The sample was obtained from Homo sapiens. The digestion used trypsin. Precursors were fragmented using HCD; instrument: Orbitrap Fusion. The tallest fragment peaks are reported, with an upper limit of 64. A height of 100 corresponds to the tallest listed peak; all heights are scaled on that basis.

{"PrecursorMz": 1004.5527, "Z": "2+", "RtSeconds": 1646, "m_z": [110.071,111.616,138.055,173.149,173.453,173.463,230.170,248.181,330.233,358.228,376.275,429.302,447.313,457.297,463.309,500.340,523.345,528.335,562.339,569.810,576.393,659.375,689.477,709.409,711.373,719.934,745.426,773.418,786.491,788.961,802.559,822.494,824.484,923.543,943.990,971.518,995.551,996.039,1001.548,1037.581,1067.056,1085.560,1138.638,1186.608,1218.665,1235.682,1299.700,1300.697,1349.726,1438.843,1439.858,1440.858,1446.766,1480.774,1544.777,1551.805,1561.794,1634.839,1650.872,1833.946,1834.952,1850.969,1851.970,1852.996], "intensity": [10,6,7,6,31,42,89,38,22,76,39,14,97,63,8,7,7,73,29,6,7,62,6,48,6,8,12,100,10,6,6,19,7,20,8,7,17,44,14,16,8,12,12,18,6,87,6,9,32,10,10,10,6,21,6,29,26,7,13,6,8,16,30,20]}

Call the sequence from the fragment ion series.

The precursor has m/z 1004.5527 and charge 2+, which gives a neutral mass of 2007.091 Da.

y ladder, read from the C-terminal end, beginning with water plus a proton (19.018):
y1 376.275: +357.257 = K(+229.16)
y2 447.313: +71.038 = A
y3 562.339: +115.026 = D
y4 709.409: +147.070 = F
y5 822.494: +113.085 = L/I
y6 923.543: +101.049 = T
y7 1037.581: +114.038 = N
y8 1138.638: +101.057 = T
y9 1235.682: +97.044 = P
y10 1349.726: +114.044 = N
y11 1480.774: +131.048 = M
y12 1551.805: +71.031 = A
y13 1650.872: +99.067 = V
From the last y ion to the whole peptide (MH+): 357.23 = Q with the terminal +229.16

b ladder as read from the N-terminus, with a proton (1.007) as the base:
b1 358.228: +357.221 = Q with the terminal +229.16
b2 457.297: +99.069 = V
b3 528.335: +71.038 = A
b4 659.375: +131.040 = M
b5 773.418: +114.043 = N
b7 971.518: +198.100 = possibly P + T (order not shown)
b8 1085.560: +114.042 = N
b9 1186.608: +101.048 = T
b10 1299.700: +113.092 = L/I
b11 1446.766: +147.066 = F
b12 1561.794: +115.028 = D
MH+ minus water minus the last b ion: 428.29 = possibly A + K(+229.16) (order not shown)

Matched peptide: (+229.16)-QVAMNPTNTIFDAK(+229.16). Calculated mass: 2007.086 Da. Caveat: nothing in these steps tells L from I.

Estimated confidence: very strong
Assigned peaks: intact tag (230.170) | a1 (330.233) | b1 (358.228) | y1 (376.275) | a2 (429.302) | y2 (447.313) | b2 (457.297) | a3 (500.340) | b3 (528.335) | y3 (562.339) | b4 (659.375) | y4 (709.409) | a5 (745.426) | b5 (773.418) | y5 (822.494) | y6 (923.543) | b7 (971.518) | parent-H2O²⁺ (995.551) | parent-NH3²⁺ (996.039) | y7 (1037.581) | b8 (1085.560) | y8 (1138.638) | b9 (1186.608) | y9-NH3 (1218.665) | y9 (1235.682) | b10 (1299.700) | b10+i (1300.697) | y10 (1349.726) | b11 (1446.766) | y11 (1480.774) | y12 (1551.805) | b12 (1561.794) | y13 (1650.872)